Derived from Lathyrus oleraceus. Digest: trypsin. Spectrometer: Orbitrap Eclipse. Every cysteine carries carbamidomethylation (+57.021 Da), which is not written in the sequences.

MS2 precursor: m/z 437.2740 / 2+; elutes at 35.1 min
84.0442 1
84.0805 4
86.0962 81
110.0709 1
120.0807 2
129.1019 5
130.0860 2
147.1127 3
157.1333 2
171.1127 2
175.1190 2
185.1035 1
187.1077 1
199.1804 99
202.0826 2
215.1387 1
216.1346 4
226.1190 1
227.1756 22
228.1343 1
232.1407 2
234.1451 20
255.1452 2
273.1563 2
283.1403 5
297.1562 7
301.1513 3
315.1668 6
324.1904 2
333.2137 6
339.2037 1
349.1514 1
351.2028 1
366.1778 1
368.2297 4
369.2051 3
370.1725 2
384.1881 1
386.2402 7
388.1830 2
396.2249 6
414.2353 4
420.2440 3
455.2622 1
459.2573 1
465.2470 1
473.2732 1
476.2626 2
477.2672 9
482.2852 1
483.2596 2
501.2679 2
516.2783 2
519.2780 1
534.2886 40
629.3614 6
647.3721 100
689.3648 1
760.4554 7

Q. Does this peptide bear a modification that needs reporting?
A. No, there is none to report.

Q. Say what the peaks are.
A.
* 147.1127 = y(1) +K
* 234.1451 = y(2) +S
* 333.2137 = y(3) +V
* 420.2440 = y(4) +S
* 477.2672 = y(5) +G
* 534.2886 = y(6) +G
* 647.3721 = y(7) +L
* 324.1904 = y(7)^2
* 760.4554 = y(8) +I
* 227.1756 = b(2) +LI
* 129.1019 = y(1)-18
* 130.0860 = y(1)-17
* 216.1346 = y(2)-18
* 459.2573 = y(5)-18
* 516.2783 = y(6)-18
* 629.3614 = y(7)-18
* 199.1804 = a(2)
* 171.1127 = internal LG
* 187.1077 = internal SV
* 202.0826 = internal GGS
* 228.1343 = internal LGG
* 301.1513 = internal GGSV
* 315.1668 = internal LGGS
* 84.0805 = imm K-17
* 86.0962 = imm L/I

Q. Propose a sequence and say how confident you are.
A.
1. LILGGSVSK - high

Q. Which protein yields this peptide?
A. Ascorbate transporter (KIW84_045294, A0A9D4XMV0, Pisum sativum), residues 374 to 382.

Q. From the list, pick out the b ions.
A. b2.

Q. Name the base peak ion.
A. m/z 647.3721 is labelled y(7), which refers to the last 7 residues (LGGSVSK), charge 1+.

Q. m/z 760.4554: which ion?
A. m/z 760.4554 = y(8); the last 8 residues (ILGGSVSK), charge 1+.